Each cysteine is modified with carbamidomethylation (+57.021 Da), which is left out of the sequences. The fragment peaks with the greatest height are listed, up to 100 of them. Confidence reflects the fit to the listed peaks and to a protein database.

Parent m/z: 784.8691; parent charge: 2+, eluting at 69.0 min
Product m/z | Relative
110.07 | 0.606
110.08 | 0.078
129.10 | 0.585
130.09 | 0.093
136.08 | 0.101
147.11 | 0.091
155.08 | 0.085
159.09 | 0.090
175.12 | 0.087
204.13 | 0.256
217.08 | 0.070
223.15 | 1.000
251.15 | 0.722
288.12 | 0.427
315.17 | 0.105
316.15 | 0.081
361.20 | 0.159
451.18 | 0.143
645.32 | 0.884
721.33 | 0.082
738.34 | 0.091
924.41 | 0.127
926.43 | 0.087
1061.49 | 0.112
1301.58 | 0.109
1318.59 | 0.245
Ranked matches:
- HIQETEWPSQEGK, very strong, 99%
Modifications: none
Elemental formula: C68H101N19O24
Monoisotopic mass: 1567.7267 Da
Explained intensity: 81%
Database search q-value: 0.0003
Measured neutral mass: 1567.724 Da
What each peak is: 110.07 H immonium | 129.10 y1-18 | 130.09 y1-17 | 147.11 y1 | 159.09 W immonium | 204.13 y2 | 223.15 a2 | 251.15 b2 | 315.17 y3-18 | 316.15 y3-17 | 361.20 b3-18 | 645.32 y6 | 738.34 b6 | 924.41 b7 | 1061.49 y9 | 1318.59 y11

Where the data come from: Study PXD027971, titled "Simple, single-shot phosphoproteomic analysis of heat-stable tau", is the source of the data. Species in the dataset: Macaca mulatta and Rattus norvegicus. Peptides were produced with trypsin as the protease. Instrument = Q Exactive.